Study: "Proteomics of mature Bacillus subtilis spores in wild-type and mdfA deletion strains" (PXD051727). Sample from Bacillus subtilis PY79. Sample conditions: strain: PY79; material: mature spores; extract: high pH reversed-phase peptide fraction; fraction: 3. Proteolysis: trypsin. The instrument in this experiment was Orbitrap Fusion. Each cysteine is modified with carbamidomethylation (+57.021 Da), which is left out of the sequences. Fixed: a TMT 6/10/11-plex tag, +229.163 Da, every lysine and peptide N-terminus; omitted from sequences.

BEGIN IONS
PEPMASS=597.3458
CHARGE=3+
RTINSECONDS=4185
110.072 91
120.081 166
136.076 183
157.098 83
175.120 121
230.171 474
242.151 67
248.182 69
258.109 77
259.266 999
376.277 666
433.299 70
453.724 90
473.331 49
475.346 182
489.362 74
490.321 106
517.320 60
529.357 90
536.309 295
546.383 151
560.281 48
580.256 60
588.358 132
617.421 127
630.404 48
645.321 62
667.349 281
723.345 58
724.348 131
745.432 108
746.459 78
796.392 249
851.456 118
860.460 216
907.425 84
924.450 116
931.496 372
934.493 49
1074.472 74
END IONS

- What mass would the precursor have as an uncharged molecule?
  Taking the proton mass 1.00728 off the m/z and then multiplying by 3 gives 1789.016 Da.

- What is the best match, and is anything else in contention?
  #1 VSITDDAIEAAVK (prob. 0.99)

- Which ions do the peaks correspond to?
  230.171 [intact tag]; 242.151 [internal-AAV]; 376.277 [y1]; 475.346 [y2]; 529.357 [b3]; 546.383 [y3]; 617.421 [y4]; 630.404 [b4]; 745.432 [b5]; 746.459 [y5]; 860.460 [b6]; 931.496 [b7]
Likely also present: SSLAFDTIYAEGQR [z=3] - 175.120 [y1]; 517.320 [b3]; 560.281 [y5]; 588.358 [b4]; 723.345 [y6]